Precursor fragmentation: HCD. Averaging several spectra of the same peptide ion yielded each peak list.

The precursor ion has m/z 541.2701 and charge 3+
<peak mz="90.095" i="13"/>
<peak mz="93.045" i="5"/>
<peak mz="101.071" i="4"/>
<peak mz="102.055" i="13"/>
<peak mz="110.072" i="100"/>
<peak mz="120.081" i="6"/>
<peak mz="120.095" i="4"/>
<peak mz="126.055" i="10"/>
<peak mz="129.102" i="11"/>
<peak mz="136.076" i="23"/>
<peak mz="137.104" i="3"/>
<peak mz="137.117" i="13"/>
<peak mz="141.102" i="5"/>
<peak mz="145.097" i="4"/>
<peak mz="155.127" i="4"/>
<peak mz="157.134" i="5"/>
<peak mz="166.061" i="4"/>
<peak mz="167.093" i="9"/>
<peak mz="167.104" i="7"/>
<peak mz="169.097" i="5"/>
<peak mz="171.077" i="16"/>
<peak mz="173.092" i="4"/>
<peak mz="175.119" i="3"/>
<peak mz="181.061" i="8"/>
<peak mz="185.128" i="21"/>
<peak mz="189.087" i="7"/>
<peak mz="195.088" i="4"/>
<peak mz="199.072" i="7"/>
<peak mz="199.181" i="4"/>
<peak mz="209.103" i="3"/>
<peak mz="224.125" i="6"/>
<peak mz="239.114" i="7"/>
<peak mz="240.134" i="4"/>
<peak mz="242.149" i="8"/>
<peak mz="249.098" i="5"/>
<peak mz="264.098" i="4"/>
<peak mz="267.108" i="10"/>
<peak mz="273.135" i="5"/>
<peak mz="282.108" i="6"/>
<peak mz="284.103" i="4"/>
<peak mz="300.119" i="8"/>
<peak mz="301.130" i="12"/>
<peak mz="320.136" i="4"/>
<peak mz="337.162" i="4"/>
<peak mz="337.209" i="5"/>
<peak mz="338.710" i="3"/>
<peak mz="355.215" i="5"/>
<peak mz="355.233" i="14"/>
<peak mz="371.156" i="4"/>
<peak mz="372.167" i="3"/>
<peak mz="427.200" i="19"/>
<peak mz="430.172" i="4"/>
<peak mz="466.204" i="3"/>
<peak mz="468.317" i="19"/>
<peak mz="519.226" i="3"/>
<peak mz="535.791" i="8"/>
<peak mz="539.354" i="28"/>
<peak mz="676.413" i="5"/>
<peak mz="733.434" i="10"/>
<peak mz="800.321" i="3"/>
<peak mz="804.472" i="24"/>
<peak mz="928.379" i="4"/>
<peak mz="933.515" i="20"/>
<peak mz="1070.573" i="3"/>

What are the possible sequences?
* ESTAYHEAGHAIIGR(+10.01): 99%

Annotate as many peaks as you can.
y1 185.128, y2 242.149, y3 355.233, y4 468.317, y5 539.354, y6 676.413, y6²⁺ 338.710, y7 733.434, y8 804.472, y9 933.515, y10 1070.573, y10²⁺ 535.791, b2-H2O 199.072, b3-H2O 300.119, b4-H2O 371.156, b7-H2O 800.321, b9-H2O 928.379, a1 102.055, a2 189.087, int TA-CO 145.097, int GH-CO 167.093, int TA 173.092, int GH 195.088, int HA 209.103, int HE-CO 239.114, int HE-H2O 249.098, int HE 267.108, int YH-CO 273.135, int YH 301.130, int AGHA 337.162, int AYH 372.167, int YHE 430.172, immonium H 110.072, immonium Y 136.076

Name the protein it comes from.
ATP-dependent zinc metalloprotease FtsH (ftsH, P0AAI3), residues 409 to 423.

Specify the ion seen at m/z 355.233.
The m/z 355.233 peak is y3, meaning the last 3 residues (IGR), charge 1+.

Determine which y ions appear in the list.
y1, y2, y3, y4, y5, y6, y7, y8, y9 and y10.